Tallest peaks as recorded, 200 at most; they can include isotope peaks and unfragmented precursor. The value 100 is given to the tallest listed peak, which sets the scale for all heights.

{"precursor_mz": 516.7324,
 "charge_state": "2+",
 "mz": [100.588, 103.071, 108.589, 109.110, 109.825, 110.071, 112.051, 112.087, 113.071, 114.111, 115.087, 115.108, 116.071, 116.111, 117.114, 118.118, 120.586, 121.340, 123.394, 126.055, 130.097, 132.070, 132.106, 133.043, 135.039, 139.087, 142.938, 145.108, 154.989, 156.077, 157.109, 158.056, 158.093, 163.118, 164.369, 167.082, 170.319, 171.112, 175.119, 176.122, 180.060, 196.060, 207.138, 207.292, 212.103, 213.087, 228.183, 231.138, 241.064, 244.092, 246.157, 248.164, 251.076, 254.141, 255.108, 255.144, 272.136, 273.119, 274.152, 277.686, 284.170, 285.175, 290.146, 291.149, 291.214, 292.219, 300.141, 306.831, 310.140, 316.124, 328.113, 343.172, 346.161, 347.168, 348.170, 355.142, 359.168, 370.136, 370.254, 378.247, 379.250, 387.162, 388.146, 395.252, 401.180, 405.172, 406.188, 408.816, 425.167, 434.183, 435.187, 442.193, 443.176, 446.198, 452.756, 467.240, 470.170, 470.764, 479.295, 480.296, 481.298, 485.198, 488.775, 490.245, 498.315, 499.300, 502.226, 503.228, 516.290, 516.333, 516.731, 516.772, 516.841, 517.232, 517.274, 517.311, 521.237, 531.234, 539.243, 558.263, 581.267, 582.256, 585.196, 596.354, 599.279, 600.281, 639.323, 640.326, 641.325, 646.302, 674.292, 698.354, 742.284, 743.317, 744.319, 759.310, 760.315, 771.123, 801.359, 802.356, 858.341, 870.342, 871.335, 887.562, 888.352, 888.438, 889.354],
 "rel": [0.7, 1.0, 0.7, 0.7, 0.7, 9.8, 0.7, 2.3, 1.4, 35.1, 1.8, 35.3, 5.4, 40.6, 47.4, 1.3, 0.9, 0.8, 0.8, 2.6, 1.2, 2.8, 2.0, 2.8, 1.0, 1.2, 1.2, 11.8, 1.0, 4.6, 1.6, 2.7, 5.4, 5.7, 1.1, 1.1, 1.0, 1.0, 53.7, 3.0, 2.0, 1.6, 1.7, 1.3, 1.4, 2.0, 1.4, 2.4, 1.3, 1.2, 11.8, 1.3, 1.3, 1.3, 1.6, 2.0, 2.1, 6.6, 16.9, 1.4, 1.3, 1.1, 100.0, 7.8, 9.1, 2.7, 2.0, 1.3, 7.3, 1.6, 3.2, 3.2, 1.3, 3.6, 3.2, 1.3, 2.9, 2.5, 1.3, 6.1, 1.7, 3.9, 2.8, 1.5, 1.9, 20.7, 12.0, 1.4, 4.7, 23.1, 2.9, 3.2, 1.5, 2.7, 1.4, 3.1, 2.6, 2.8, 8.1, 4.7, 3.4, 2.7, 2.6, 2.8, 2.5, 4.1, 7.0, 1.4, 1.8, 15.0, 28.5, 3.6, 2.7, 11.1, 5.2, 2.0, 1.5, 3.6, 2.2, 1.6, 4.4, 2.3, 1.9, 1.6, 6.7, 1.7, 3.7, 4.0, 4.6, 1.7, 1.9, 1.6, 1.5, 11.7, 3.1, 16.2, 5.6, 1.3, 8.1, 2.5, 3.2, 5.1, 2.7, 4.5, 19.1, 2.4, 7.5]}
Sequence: [+144.1021]-EC[+57.0215]PPN[+0.9840]DR
Assignment confidence: 0.99
Competing matches: none close
Modifications: an iTRAQ 4-plex tag on the N-terminus, carbamidomethylation on C2 and deamidation on N5 | Molecular formula: C38[13C]3H65N12[15N]O16S | Monoisotopic mass: 1031.4464 Da | Error: +3.7 ppm | Explained intensity: 68% | Bond coverage: 6 of 6 | From protein: Disintegrin and metalloproteinase domain-containing protein 2 (Adam2, Q60718) | Location: 537-543 | Measured neutral mass: 1031.450 Da | Order taken from the database: none
Peak annotations: immonium R-17 = 112.087; reporter = 114.111; reporter = 115.108; reporter = 116.111; reporter = 117.114; reporter 13C = 118.118; immonium C(cam) = 133.043; whole tag = 145.108; y1-18 = 157.109; y1-17 = 158.093; y1 = 175.119; y1 13C = 176.122; internal PN[+0.9840] = 213.087; a1 = 246.157; y2-18 = 272.136; y2-17 = 273.119; b1 = 274.152; y2 = 290.146; y2 13C = 291.149; y5(2+) = 300.141; internal PPN[+0.9840] = 310.140; internal PN[+0.9840]D = 328.113; internal C[+57.0215]PP = 355.142; y3-18 = 387.162; y3-17 = 388.146; y3 = 405.172; a2 = 406.188; internal PPN[+0.9840]D = 425.167; b2 = 434.183; b2 13C = 435.187; internal C[+57.0215]PPN[+0.9840] = 470.170; y4-17 = 485.198; y4 = 502.226; y4 13C = 503.228; parent(2+) = 516.731; parent(2+) 13C = 517.232; b3 = 531.234; y5-18 = 581.267; y5-17 = 582.256; y5 = 599.279; y5 13C = 600.281; y6-17 = 742.284; b5 = 743.317; b5 13C = 744.319; y6 = 759.310; y6 13C = 760.315; b6 = 858.341

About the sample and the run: Taxonomy: Mus musculus. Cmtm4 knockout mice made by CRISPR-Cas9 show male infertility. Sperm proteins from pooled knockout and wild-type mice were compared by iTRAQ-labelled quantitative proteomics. The sample: material: sperm; itraq mix: Cmtm4 knockout and wild type. The proteins underwent trypsin digestion. Instrument | Q Exactive.